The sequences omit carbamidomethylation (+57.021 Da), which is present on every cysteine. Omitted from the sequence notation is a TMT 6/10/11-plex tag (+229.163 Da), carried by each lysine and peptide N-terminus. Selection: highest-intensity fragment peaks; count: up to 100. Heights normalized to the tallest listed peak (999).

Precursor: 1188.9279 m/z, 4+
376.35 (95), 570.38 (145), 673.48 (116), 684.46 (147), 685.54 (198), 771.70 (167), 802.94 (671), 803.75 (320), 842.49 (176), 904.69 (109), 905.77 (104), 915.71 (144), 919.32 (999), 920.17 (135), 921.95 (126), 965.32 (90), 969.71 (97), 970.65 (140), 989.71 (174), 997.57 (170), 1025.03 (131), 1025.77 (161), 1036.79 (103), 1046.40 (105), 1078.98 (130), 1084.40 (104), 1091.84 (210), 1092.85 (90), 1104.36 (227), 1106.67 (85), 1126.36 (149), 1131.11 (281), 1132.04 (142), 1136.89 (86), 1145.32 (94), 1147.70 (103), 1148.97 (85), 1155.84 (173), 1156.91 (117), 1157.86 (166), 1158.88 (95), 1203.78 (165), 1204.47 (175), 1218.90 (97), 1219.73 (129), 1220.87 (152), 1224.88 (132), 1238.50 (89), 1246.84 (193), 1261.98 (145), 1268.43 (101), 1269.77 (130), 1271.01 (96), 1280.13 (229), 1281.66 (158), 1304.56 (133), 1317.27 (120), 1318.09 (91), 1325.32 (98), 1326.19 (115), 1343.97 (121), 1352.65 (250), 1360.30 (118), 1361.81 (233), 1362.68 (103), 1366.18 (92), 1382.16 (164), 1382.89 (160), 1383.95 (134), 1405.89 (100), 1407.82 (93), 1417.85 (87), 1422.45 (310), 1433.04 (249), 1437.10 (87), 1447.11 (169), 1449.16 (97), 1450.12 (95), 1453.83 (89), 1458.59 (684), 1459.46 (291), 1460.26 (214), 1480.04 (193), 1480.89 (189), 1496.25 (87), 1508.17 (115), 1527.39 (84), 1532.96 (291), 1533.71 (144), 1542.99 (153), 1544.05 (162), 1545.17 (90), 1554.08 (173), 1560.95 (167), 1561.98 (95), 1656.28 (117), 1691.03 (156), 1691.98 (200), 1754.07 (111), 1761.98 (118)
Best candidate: VQLSNAFGTVDATLDVEIQ[+0.9840]DKPDKPTGPIVIEALLK
Chance of being right: 75%
Runners-up: VQLSNAFGTVDATLDVEIQDKPDKPTGPIVIEALLK selected as M+1 (10%); none of these (15%)
Source protein: Titin (Ttn, A2ASS6) | Species: Mus musculus | Neutral mass: 4751.682 Da
Peak labels for the first candidate:
y1: 376.35
y4: 673.48
y6: 915.71
y13²⁺: 919.32
b7: 989.71
b9: 1147.70
y9: 1224.88
b10: 1246.84
y18²⁺: 1326.19
b11: 1361.81
b11 M+1: 1362.68
b34³⁺: 1422.45
b12 or y34³⁺: 1433.04
y20²⁺: 1447.11
b23²⁺: 1458.59
y12: 1480.04
y12 M+1: 1480.89
y22²⁺: 1554.08
y26²⁺: 1754.07
b15: 1761.98

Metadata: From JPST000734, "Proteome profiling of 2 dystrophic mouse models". Sample organism: Mus musculus. Conditions of this sample: strain: C57BL/6 background; material: tibialis anterior muscle; health: mixed: healthy and Duchenne muscular dystrophy models; time: 16 weeks of age; multiplexed genotypes: wild type, mdx, mdx52 (3 mice each). The proteins underwent trypsin digestion. Spectra were acquired by CID fragmentation; the instrument was Q Exactive. MS2 resolution: low (0.5 m/z tolerance).